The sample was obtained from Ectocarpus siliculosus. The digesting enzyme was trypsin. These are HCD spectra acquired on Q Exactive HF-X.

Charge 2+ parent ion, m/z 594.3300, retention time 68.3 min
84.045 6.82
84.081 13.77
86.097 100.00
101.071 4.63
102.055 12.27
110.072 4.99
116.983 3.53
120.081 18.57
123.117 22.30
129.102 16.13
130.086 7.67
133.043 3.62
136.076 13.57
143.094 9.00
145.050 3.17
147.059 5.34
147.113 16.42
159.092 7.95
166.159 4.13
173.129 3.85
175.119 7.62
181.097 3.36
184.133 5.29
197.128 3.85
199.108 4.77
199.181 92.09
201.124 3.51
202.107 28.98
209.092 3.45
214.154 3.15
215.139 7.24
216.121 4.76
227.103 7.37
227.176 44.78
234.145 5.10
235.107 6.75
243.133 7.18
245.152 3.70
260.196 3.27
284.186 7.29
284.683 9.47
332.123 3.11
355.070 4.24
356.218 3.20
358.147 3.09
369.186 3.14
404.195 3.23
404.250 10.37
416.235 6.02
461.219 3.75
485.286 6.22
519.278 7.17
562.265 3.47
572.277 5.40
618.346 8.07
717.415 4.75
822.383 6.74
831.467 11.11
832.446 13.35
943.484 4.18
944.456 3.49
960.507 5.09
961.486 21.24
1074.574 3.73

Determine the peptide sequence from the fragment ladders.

Since the precursor at m/z 594.3300 has charge 2+, its neutral mass is 1186.645 Da.

The y series goes from the C-terminus, and its starting value is water plus a proton (19.018):
y1 147.113: +128.095 = K
y2 234.145: +87.032 = S
y4 404.250: +170.105 = perhaps A + V, or G + L/I (order unknown)
y5 519.278: +115.028 = D
y6 618.346: +99.068 = V
y7 717.415: +99.069 = V
y8 832.446: +115.031 = D
y9 961.486: +129.040 = a mass that would fit E
y10 1074.574: +113.088 = L/I
End of the y ladder to MH+: 113.08 = L/I

Here is the b series, read from the N-terminus and starting from a proton (1.007):
b2 227.176: +226.169 = a mass that would fit L/I + L/I
b3 356.218: +129.042 = a mass that would fit E

Partial sequence: LL[gap 129.042]DVVD[gap 170.105]SK. L stands for leucine or isoleucine, which have the same mass.

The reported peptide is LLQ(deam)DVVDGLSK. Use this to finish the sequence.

Q(deam) accounts for the 129.042 gap (calc. 129.043).
GL accounts for the 170.105 gap (calc. 170.106).
Whole peptide: calculated 1186.645 Da, measured 1186.645.

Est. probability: 99%
Fragment matches:
- 86.097: L/I immonium
- 199.181: a2
- 227.176: b2
- 961.486: y9
- 147.113: y1
- 129.102: y1-H2O
- 84.081: K-NH3 immonium
- 832.446: y8
- 404.250: y4
- 618.346: y6
- 130.086: y1-NH3
- 215.139: internal-LQ(deam)-CO
- 243.133: internal-LQ(deam)
- 519.278: y5
- 234.145: y2
- 717.415: y7
- 173.129: internal-LS-CO
- 1074.574: y10
- 201.124: internal-LS
- 944.456: y9-NH3
- 356.218: b3